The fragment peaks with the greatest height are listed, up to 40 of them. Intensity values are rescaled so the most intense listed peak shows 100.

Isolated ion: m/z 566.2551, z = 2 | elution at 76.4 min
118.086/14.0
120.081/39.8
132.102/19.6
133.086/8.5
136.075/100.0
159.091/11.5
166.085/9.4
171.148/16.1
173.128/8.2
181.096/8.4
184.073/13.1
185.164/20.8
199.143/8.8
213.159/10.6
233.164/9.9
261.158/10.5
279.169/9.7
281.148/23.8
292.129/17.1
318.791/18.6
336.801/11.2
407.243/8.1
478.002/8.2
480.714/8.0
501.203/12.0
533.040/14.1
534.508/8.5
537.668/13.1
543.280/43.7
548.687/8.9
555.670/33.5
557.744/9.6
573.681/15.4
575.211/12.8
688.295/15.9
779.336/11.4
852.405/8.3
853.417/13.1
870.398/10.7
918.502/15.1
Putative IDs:
#1 NMDDVIYYV, 0.98
Modified residues: none
Error: +0.2 ppm
Share of listed intensity explained: 27%
Species: Homo sapiens
Residues whose order the peaks leave open: N1-V5
Fragment assignments:
136.08: immonium Y
281.15: y2
688.30: b6
118.09: y1
575.21: b5
557.74: precursor-NH3²⁺

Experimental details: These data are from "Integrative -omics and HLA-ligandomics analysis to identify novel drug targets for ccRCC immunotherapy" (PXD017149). The sample derives from Homo sapiens. Sample conditions: material: tumor tissue; clinical group: clear cell renal cell carcinoma; extract: HLA class I peptides (W6/32 immunoprecipitation). The peptides were analyzed without enzymatic digestion. Instrument and fragmentation method: LTQ Orbitrap, HCD.